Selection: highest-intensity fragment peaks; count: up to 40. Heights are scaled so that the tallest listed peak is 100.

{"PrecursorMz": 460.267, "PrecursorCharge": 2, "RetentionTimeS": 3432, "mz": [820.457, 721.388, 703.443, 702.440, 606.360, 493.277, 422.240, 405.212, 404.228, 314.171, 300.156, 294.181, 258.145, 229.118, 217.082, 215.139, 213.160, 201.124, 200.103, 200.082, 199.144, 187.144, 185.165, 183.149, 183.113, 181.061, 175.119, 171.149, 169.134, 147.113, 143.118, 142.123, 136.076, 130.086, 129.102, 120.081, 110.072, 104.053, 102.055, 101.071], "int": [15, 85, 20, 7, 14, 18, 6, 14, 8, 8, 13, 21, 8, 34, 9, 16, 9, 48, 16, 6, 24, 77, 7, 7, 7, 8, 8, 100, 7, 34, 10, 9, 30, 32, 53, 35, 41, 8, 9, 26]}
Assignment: VVDLAQFK
Conf.: confident, 99%
Modifications: none
Cleavages seen: 7 of 7
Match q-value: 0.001
Neutral mass: 918.519 Da
Peak annotations:
ion	m/z
immonium Q	101.071
immonium F	120.081
y1-18	129.102
y1-17	130.086
y1	147.113
a2	171.149
b2	199.144
int(AQ)	200.103
int(DL-28)	201.124
int(DL)	229.118
y2	294.181
int(DLA)	300.156
b3	314.171
y3-18	404.228
y3-17	405.212
y3	422.240
y4	493.277
y5	606.360
y6	721.388
y7	820.457

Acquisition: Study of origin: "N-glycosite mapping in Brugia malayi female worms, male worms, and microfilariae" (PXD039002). The analysed material came from Brugia malayi. Sample conditions: material: microfilariae; time: microfilariae; treatment: PNGase F deglycosylation in 18O water; extract: total tryptic peptides (no enrichment). Enzyme used for proteolysis: trypsin. MS/MS on Q Exactive, fragmentation by HCD.